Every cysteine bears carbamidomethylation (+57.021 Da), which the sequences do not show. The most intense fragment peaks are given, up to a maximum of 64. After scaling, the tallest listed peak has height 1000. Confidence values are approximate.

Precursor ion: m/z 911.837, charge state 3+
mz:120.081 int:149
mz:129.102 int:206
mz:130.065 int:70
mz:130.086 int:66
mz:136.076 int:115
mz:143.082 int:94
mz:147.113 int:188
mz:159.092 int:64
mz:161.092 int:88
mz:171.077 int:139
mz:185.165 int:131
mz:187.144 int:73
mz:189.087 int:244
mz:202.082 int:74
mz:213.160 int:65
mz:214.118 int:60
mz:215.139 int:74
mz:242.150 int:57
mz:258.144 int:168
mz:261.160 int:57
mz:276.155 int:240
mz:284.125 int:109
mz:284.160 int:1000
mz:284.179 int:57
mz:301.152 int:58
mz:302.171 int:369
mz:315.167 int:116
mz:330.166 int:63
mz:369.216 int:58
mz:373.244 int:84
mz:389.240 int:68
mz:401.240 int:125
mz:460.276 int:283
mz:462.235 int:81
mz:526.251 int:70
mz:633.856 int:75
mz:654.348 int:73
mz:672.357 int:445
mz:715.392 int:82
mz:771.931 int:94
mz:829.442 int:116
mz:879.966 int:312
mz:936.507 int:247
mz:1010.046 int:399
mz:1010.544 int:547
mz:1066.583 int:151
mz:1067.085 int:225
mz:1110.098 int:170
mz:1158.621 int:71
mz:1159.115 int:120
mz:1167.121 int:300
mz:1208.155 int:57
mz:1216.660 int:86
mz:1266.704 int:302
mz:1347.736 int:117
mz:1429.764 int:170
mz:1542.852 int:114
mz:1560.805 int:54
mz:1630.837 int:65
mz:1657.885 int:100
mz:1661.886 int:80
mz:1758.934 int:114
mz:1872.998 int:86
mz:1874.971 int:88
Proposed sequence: STLVNSLFLTDLYPERVIPDAIEK
Reliability: 90%
Modifications: none
Calculated mass: 2732.4636 Da
Intensity explained: 88%
Species: Trichoplusia ni
Observed mass: 2732.489 Da
Order not fixed by the main ion series: S1-T2, P14-I18, P19-D20
Interpreted peaks: y1 (147.113), y2 (276.155), y3 (389.240), y4 (460.276), y6 (672.357), y11 (1266.704), y11^2+ (633.856), y12 (1429.764), y13 (1542.852), y13^2+ (771.931), y14 (1657.885), y14^2+ (829.442), y15 (1758.934), y15^2+ (879.966), y16^2+ (936.507), y17^2+ (1010.046), y18^2+ (1066.583), y19^2+ (1110.098), y20^2+ (1167.121), y21^2+ (1216.660), b2 (189.087), b3 (302.171), b4 (401.240), b7 (715.392), y1-18 (129.102), y1-17 (130.086), y2-18 (258.144), y6-18 (654.348), b2-18 (171.077), b3-18 (284.160), a2 (161.092), a4 (373.244), LV-28 internal (185.165), TL-28 internal (187.144), NS internal (202.082), LV internal (213.160), VN internal (214.118), TL internal (215.139), LF internal (261.160), PDA internal (284.125), VNS internal (301.152), NSL internal (315.167), LTD internal (330.166), NSLF internal (462.235), PDAIE internal (526.251), Imm-F (120.081), Imm-Y (136.076), y17^2+ 13C (1010.544), y18^2+ 13C (1067.085)

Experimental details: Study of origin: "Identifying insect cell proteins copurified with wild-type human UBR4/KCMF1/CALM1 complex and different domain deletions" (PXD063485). Origin (species): Trichoplusia ni. Sample details: strain: High Five cells; material: purified recombinant human UBR4/KCMF1/CALM1 complex with copurified insect proteins; extract: HisTrap affinity and size-exclusion purification. Digestion enzyme: trypsin. The instrument in this experiment was Orbitrap Exploris 480; ions were fragmented by HCD.